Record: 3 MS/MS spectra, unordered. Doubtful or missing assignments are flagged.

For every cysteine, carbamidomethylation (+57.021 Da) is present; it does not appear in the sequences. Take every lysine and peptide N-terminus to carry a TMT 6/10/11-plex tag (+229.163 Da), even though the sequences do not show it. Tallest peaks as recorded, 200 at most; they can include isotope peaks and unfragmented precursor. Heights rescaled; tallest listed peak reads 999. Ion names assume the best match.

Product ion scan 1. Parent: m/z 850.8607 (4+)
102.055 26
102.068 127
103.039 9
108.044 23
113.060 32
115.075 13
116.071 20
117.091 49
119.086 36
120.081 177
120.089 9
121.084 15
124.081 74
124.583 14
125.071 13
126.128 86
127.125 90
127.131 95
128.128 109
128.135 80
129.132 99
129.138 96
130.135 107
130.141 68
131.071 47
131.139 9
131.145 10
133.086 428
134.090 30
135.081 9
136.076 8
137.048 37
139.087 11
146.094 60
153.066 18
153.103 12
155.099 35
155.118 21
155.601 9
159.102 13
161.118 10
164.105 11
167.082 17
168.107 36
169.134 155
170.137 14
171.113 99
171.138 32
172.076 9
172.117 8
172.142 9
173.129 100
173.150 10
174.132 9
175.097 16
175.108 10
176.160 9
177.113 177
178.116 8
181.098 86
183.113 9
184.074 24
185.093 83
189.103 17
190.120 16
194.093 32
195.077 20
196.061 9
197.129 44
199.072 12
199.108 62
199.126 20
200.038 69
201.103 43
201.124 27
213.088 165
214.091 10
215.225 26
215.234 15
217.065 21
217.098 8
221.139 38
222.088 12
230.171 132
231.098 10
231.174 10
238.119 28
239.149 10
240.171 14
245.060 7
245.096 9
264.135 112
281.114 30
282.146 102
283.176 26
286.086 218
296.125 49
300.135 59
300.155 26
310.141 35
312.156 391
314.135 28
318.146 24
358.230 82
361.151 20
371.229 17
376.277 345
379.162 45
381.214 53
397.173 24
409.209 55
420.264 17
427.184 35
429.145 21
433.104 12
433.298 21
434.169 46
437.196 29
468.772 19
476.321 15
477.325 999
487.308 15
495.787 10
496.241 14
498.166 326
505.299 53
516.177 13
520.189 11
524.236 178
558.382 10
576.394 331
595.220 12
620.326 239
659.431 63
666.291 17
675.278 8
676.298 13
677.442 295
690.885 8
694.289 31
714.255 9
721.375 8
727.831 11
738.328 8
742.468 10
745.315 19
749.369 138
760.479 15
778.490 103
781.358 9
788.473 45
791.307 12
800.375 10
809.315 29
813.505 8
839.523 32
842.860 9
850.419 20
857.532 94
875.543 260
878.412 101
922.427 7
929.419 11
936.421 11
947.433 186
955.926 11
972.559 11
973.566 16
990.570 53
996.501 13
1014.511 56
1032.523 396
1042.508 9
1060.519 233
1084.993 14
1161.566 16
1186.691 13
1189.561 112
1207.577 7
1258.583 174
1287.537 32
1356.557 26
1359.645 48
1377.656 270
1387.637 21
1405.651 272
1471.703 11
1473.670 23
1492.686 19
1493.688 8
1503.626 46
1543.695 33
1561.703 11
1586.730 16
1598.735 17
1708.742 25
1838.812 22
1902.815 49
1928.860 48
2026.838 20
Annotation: 376.277 y1 +K, 477.325 y2 +T, 576.394 y3 +V, 677.442 y4 +T, 778.490 y5 +T, 875.543 y6 +P, 990.570 y7 +D, 495.787 y7++, 1186.691 y9 +PV, 358.230 b1 +Q, 505.299 b2 +F, 620.326 b3 +D, 749.369 b4 +E, 878.412 b5 +E, 1287.537 b8 +S[Phospho]LE, 558.382 y3-H2O, 659.431 y4-H2O, 760.479 y5-H2O, 857.532 y6-H2O, 972.559 y7-H2O, 690.885 y11-H2O++, 947.433 b6-H3PO4, 1060.519 b7-H3PO4, 1189.561 b8-H3PO4, 1356.557 b9-H3PO4, 1503.626 b10-H3PO4, 721.375 a4, 850.419 a5, 169.134 int(PV-CO), 171.113 int(PT-CO), 173.129 int(TV-CO), 181.098 int(PT-H2O), 183.113 int(TV-H2O), 185.093 int(PD-CO), 197.129 int(PV), 199.108 int(PT), 201.124 int(TV), 213.088 int(PD), 245.096 int(M[Oxidation]P), 282.146 int(PTT-H2O), 296.125 int(DPT-H2O), 300.155 int(PTT), 310.141 int(PDP), 312.156 int(DPV), 314.135 int(DPT), 409.209 int(PDPV), 427.184 int(DPVD), 524.236 int(PDPVD), 102.055 immonium E, 120.081 immonium F, 230.171 whole tag, 126.128 reporter ion, 127.125 reporter ion, 127.131 reporter ion, 128.128 reporter ion, 128.135 reporter ion, 129.132 reporter ion, 129.138 reporter ion, 130.135 reporter ion, 130.141 reporter ion, 131.139 reporter ion, 131.145 reporter ion, 121.084 immonium F M+1, 170.137 int(PV-CO) M+1, 172.117 int(PT-CO) M+1, 174.132 int(TV-CO) M+1, 214.091 int(PD) M+1, 231.174 whole tag M+1
Call: QFDEES[Phospho]LES[Phospho]FSS[Phospho]M[Oxidation]PDPVDPTTVTK
Certainty: 50%
Lower-ranked matches: QFDEES[Phospho]LES[Phospho]FS[Phospho]SM[Oxidation]PDPVDPTTVTK - 45%
Same sequence; the site is what is uncertain.
Species: Homo sapiens

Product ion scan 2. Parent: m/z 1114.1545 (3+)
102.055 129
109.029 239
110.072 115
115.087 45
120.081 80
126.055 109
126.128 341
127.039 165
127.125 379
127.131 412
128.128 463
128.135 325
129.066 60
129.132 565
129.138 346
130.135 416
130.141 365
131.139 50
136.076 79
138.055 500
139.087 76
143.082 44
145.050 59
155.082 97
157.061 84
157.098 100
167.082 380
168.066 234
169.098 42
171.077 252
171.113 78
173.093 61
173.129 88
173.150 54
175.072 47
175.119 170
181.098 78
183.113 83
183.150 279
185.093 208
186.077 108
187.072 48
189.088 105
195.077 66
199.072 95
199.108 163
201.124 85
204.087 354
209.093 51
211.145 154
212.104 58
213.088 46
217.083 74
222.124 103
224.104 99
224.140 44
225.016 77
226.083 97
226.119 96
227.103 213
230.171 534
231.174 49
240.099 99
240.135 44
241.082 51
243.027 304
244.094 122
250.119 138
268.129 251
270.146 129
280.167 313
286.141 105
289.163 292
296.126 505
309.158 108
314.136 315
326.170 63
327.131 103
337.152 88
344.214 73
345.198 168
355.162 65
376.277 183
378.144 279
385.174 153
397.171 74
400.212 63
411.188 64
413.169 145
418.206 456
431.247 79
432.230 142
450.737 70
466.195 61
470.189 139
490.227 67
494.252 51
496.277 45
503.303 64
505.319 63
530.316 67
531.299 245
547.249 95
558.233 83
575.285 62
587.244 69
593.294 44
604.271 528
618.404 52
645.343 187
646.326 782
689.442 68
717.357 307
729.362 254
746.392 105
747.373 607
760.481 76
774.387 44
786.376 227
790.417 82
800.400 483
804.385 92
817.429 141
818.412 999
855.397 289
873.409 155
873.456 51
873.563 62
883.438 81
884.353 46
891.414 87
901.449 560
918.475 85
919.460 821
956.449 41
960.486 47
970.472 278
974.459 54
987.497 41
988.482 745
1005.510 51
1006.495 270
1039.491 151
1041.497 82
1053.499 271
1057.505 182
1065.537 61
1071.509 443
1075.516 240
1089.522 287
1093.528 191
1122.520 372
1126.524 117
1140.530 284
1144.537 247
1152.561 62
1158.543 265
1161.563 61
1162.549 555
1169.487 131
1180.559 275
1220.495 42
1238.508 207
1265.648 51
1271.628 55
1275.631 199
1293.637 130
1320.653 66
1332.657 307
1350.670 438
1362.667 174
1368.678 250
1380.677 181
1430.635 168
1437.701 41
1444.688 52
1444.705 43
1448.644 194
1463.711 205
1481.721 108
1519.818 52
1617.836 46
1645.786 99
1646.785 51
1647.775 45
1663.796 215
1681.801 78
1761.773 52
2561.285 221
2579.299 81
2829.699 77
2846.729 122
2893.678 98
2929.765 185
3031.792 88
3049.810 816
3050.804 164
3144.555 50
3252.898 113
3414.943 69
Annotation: 289.163 y2 +RN, 418.206 y3 +E, 547.249 y4 +E, 604.271 y5 +G, 717.357 y6 +L, 804.385 y7 +S, 891.414 y8 +S, 1089.522 y10 +PT, 345.198 b1 +N[Deamidated], 432.230 b2 +S, 531.299 b3 +V, 646.326 b4 +D, 747.373 b5 +T, 818.412 b6 +A, 919.460 b7 +T, 587.244 y5-NH3, 786.376 y7-H2O, 873.409 y8-H2O, 974.459 y9-H2O, 1071.509 y10-H2O, 1158.543 y11-H2O, 1271.628 y12-H2O, 1368.678 y13-H2O, 1681.801 y16-H2O, 729.362 b5-H2O, 800.400 b6-H2O, 901.449 b7-H2O, 988.482 b8-H3PO4, 503.303 a3, 790.417 a6, 268.129 int(STP-H2O), 286.141 int(STP), 296.126 int(PSE-H2O), 314.136 int(PSE), 411.188 int(PSEP), 496.277 int(PLSPT), 102.055 immonium E, 230.171 whole tag, 126.128 reporter ion, 127.125 reporter ion, 127.131 reporter ion, 128.128 reporter ion, 128.135 reporter ion, 129.132 reporter ion, 129.138 reporter ion, 130.135 reporter ion, 130.141 reporter ion, 131.139 reporter ion, 231.174 whole tag M+1
Call: N[Deamidated]SVDTATS[Phospho]S[Phospho]SLSTPSEPLSPTSSLGEERN
Certainty: 90%
Calculated monoisotopic mass: 3339.4483 Da
Explained intensity: 43%
Species: Homo sapiens

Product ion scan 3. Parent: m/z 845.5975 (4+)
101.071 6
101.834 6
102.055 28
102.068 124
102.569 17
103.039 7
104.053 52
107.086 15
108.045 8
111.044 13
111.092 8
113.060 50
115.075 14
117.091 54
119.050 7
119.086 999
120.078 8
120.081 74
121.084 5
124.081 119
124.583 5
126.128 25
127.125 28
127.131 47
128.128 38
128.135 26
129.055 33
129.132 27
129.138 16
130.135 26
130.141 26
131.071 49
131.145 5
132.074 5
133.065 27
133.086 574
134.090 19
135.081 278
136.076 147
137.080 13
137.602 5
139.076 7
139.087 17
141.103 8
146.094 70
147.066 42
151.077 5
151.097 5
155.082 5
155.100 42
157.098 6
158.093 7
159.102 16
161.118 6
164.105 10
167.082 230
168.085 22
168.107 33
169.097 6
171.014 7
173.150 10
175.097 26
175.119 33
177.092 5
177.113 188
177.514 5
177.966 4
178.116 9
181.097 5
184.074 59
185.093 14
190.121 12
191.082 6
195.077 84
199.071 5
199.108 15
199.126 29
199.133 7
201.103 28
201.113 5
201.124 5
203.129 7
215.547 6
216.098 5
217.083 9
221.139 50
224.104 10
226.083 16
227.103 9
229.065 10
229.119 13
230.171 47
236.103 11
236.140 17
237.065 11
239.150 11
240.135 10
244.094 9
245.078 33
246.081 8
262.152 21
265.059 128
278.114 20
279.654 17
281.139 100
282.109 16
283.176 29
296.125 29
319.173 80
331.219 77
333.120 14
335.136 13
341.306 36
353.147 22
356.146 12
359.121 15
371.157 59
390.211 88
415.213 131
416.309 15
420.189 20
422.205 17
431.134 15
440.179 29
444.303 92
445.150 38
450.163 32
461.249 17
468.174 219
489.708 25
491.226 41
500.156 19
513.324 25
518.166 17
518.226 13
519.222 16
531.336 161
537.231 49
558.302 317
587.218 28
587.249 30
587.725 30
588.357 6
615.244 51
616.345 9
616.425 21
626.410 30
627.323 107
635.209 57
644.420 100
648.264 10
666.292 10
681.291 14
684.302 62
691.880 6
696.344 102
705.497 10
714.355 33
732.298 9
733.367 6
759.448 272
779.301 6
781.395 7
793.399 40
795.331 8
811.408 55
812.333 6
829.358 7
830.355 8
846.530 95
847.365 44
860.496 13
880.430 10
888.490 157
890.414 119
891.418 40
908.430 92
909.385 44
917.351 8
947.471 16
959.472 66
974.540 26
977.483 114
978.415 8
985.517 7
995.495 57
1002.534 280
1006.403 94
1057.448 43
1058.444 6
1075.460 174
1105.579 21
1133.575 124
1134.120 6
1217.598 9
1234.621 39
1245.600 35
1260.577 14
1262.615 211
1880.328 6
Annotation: 175.119 y1 +R, 262.152 y2 +S, 319.173 y3 +G, 390.211 y4 +A, 461.249 y5 +A, 558.302 y6 +P, 279.654 y6++, 812.333 y8 +SS[Phospho], 909.385 y9 +P, 587.218 y11++ +PS[Phospho], 331.219 b1 +T, 444.303 b2 +I, 531.336 b3 +S, 644.420 b4 +I, 759.448 b5 +D, 888.490 b6 +E, 1002.534 b7 +N, 1133.575 b8 +M, 1262.615 b9 +E, 158.093 y1-NH3, 627.323 y7-H3PO4, 714.355 y8-H3PO4, 811.408 y9-H3PO4, 978.415 y10-H3PO4, 489.708 y10-H3PO4++, 1075.460 y11-H3PO4, 513.324 b3-H2O, 626.410 b4-H2O, 1245.600 b9-NH3, 416.309 a2, 616.425 a4, 860.496 a6, 974.540 a7, 1105.579 a8, 1234.621 a9, 216.098 int(AGS), 240.135 int(PAA), 359.121 int(DEN), 371.157 int(PTGD), 518.226 int(PTGDF), 635.209 int(PS[Phospho]PTGD), 681.291 int(PTGDFY), 102.055 immonium E, 104.053 immonium M, 120.081 immonium F, 136.076 immonium Y, 230.171 whole tag, 126.128 reporter ion, 127.125 reporter ion, 127.131 reporter ion, 128.128 reporter ion, 128.135 reporter ion, 129.132 reporter ion, 129.138 reporter ion, 130.135 reporter ion, 130.141 reporter ion, 131.145 reporter ion, 121.084 immonium F M+1, 137.080 immonium Y M+1, 587.725 y11++ M+1
Call: TISIDENMEPS[Phospho]PTGDFYPS[Phospho]PSS[Phospho]PAAGSR
Certainty: 45%
Lower-ranked matches: TISIDENMEPSPTGDFY[Phospho]PS[Phospho]PSS[Phospho]PAAGSR - 35%; TISIDENMEPSPT[Phospho]GDFYPS[Phospho]PSS[Phospho]PAAGSR - 5%; TISIDENMEPS[Phospho]PTGDFY[Phospho]PSPSS[Phospho]PAAGSR - 5%
Same sequence; the site is what is uncertain.
Species: Homo sapiens

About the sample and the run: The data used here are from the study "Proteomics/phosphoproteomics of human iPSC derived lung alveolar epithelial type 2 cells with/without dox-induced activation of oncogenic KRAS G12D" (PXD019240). The sample material stems from Homo sapiens. Proteins were cut into peptides with trypsin. The data come from Q Exactive HF-X. Processing: isotope clusters collapsed and converted to charge 1; other peaks left as measured.